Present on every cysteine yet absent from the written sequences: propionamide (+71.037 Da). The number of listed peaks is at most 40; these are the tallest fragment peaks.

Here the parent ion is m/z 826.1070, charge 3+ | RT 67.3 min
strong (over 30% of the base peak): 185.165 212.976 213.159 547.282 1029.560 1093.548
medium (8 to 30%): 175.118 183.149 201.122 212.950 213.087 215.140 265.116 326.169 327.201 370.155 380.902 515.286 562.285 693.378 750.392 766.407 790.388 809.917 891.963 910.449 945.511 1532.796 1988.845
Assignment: IVNGPITYSPDILPM[Oxidation]VGPHQGVR
Conf.: probable, 90%
Chemical formula: C111H178N30O32S | Mass error: +1.9 ppm | Intensity explained: 68% | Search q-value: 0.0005 | Organism: Bos taurus | Measured neutral mass: 2475.299 Da | Stretches of unproven order: I1-V2, G4-Y8, P10-L13, P14-V16, P18-V22
Interpreted peaks: 175.118 (y1); 185.165 (a2); 213.087 (PD internal); 213.159 (b2); 215.140 (IT internal); 265.116 (TY internal); 326.169 (PDI internal); 327.201 (b3); 547.282 (y10^2); 562.285 (PITYS internal); 693.378 (y6); 750.392 (y7); 766.407 (y14^2); 809.917 (y15^2); 945.511 (b9); 1029.560 (y10-CH4SO); 1093.548 (y10)

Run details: Origin (species): Bos taurus. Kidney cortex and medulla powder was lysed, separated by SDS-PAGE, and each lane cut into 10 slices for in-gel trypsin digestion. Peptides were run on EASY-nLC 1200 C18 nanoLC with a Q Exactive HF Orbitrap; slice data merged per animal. Protease used: trypsin. Acquired on Q Exactive HF.